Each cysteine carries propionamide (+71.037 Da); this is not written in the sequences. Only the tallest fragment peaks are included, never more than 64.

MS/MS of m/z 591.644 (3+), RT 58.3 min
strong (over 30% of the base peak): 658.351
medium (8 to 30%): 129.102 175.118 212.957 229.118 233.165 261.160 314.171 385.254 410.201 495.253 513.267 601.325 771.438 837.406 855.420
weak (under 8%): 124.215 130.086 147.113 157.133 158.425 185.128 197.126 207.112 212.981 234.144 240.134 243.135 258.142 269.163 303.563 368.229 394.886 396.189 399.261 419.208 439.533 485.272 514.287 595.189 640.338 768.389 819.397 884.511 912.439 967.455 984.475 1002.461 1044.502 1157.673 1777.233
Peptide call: TPAGSVPGTSFLGSEPIR, probability 90%
PTMs: none | Elemental formula: C78H125N21O26 | Theoretical neutral mass: 1771.9105 Da | Intensity explained: 63% | Source protein: Phytanoyl-CoA dioxygenase domain-containing protein 1 (PHYHD1, Q0IIB1) | Location: 205-222 | Taxon: Bos taurus | Measured neutral mass: 1771.910 Da
Identified fragments: 175.118 is y1, 197.126 is int. VP, 233.165 is int. FL-CO, 240.134 is int. LGS-H2O, 258.142 is int. LGS, 261.160 is int. FL, 368.229 is y3-NH3, 385.254 is y3, 396.189 is b5-H2O, 485.272 is a6, 495.253 is b6-H2O, 513.267 is b6, 601.325 is y5, 640.338 is y6-H2O, 658.351 is y6, 768.389 is b9, 771.438 is y7, 837.406 is b10-H2O, 855.420 is b10, 984.475 is b11-H2O

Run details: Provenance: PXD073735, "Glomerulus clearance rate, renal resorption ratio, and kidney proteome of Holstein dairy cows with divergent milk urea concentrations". Source species: Bos taurus. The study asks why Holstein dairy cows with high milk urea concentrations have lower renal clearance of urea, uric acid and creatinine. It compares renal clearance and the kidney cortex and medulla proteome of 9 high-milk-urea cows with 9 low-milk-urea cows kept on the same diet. Sample details: strain: German Holstein; material: kidney cortex and medulla; medium: total mixed ration, 15% crude protein. For digestion, trypsin was used. Measured on Q Exactive HF.